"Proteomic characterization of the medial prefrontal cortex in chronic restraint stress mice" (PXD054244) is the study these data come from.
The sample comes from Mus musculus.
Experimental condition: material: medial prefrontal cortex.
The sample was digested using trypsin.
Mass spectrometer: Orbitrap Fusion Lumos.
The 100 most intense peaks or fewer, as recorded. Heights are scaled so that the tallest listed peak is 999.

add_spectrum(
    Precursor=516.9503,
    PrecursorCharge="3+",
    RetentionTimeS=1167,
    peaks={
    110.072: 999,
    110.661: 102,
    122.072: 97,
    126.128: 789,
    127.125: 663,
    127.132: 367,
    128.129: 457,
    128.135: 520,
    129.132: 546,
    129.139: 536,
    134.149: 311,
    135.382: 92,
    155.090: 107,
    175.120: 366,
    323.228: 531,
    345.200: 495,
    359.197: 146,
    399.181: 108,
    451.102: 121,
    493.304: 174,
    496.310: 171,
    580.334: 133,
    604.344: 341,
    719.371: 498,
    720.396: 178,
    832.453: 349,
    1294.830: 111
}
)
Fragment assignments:
ion	m/z
y1 +R	175.12
y5	604.34
y6 +D	719.37
y7 +L	832.45
b2 +[TMTpro]-TS	493.30
b3 +S	580.33
b4++ +H	359.20
imm H	110.07
reporter	126.13
reporter	127.13
reporter	127.13
reporter	128.13
reporter	128.14
reporter	129.13
reporter	129.14
reporter	134.15
Candidates:
1. [TMTpro]-TSSHLDTSIQR [99%]
Monoisotopic mass: 1547.8228 Da
Mass error: +4.0 ppm
Backbone bonds with an ion: 6 of 10
Protein's organism: Mus musculus
Measured neutral mass: 1547.829 Da